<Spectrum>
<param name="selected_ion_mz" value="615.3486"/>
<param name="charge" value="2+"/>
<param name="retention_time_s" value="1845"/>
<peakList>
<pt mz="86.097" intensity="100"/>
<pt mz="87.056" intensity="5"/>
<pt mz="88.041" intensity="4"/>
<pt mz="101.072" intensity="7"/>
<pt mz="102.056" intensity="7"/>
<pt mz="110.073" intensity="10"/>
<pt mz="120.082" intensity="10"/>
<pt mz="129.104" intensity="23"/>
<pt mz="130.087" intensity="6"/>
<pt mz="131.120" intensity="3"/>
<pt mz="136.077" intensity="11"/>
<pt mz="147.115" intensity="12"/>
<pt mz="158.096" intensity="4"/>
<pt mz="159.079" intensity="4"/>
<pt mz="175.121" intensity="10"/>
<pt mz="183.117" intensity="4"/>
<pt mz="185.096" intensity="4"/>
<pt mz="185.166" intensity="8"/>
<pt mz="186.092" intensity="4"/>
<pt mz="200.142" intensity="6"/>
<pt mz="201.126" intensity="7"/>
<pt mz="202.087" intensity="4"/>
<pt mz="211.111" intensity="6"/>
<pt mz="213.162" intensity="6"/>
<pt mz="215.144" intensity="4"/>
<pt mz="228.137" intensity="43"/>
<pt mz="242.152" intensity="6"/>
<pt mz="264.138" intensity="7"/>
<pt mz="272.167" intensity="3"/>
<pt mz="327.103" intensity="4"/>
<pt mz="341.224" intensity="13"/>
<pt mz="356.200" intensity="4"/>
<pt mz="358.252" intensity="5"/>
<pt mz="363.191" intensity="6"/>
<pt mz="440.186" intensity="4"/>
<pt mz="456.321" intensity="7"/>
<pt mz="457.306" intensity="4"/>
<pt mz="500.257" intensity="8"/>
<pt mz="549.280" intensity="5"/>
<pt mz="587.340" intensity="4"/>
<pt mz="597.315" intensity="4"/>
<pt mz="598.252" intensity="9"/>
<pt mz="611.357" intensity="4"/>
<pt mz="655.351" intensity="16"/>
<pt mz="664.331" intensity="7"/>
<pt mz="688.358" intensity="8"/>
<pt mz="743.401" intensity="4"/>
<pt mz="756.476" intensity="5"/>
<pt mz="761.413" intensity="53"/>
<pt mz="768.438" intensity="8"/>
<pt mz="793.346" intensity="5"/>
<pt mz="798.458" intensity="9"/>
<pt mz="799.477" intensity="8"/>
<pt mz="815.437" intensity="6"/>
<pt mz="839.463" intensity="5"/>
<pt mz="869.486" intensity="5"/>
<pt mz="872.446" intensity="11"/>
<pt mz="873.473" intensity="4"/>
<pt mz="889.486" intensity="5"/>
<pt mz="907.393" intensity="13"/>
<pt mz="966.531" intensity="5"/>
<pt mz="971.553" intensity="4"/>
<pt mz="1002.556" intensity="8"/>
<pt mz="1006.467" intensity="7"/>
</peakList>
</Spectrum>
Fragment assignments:
147.115 → y1
363.191 → y3
761.413 → y7
889.486 → y8
1002.556 → y9
228.137 → b2
341.224 → b3
129.104 → y1-18
130.087 → y1-17
743.401 → y7-18
872.446 → y8-17
211.111 → b2-17
200.142 → a2
185.096 → int. PS
215.144 → int. TL
242.152 → int. LQ
356.200 → int. NLQ
86.097 → immonium L/I
87.056 → immonium N
88.041 → immonium D
101.072 → immonium Q
Sequence: INLQPSTLTDK
Conf.: 0.99
Modifications: none; Molecular formula: C53H92N14O19; Theoretical neutral mass: 1228.6663 Da; Explained intensity: 55%; Species: Homo sapiens; Measured neutral mass: 1228.683 Da; Cleavage: one end was not made by the enzyme

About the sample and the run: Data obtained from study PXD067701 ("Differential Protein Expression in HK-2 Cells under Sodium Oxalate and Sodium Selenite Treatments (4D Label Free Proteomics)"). Organism: Homo sapiens. Conditions of this sample: strain: HK-2; material: cells. The peptides result from digestion with trypsin. Recorded with HCD fragmentation (instrument: Q Exactive).